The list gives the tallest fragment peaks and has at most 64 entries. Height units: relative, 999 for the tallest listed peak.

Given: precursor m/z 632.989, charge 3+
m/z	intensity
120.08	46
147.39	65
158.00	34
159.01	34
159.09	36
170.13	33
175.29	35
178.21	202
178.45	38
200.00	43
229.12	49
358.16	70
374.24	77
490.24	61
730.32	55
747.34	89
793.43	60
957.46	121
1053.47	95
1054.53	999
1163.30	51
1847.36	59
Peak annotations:
490.24 → y5
747.34 → y7
957.46 → y9
1054.53 → y10
229.12 → b2
358.16 → b3
730.32 → y7-NH3
Candidate peptides:
1) LDEIALGMPPLQEGNSGR, 0.90
PTMs: none
Theoretical neutral mass: 1895.9411 Da
Backbone bonds with an ion: 6 of 17
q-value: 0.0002
Protein match: Uncharacterized protein LOC113506490 (LOC113506490, A0A7E5WY72)
Protein positions: 60-77
Organism: Trichoplusia ni
Precursor neutral mass: 1895.945 Da

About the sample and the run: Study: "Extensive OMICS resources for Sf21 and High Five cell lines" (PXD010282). The study's record names Spodoptera frugiperda and Trichoplusia ni. Recorded for this sample: strain: High Five; material: cells; extract: tryptic peptides, high pH reversed-phase prefractionated; method: MaxQuant Andromeda peak list, HCD FTMS. Protease used: trypsin. Fragment peaks have been charge-reduced to 1+ wherever their charge could be determined.